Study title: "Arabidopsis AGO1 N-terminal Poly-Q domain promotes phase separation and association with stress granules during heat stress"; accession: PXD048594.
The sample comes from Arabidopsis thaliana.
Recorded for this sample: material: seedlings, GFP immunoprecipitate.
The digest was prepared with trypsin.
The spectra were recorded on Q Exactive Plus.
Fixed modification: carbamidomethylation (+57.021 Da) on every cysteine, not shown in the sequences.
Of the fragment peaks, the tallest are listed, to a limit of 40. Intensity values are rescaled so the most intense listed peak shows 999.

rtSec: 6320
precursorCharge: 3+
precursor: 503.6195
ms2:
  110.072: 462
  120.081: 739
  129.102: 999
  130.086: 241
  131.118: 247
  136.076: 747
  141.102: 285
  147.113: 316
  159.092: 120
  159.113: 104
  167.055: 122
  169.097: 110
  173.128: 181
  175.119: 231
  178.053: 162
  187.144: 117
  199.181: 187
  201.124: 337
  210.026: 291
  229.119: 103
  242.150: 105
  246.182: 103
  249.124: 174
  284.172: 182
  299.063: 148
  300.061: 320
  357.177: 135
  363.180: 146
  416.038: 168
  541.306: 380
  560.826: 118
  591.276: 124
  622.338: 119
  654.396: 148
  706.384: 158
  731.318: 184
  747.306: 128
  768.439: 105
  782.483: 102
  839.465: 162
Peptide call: LQDLSLANIGSIHK (confidence 99%)
Modified residues: none
Theoretical neutral mass: 1507.8358 Da
Mass error: +0.5 ppm
Intensity explained: 35%
Bonds covered: 8 of 13
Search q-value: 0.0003
Precursor neutral mass: 1507.837 Da
Annotated peaks:
y1 147.113
y2 284.172
y5 541.306
y6 654.396
y7 768.439
y8 839.465
b2 242.150
b3 357.177
y1-H2O 129.102
y1-NH3 130.086
imm(H) 110.072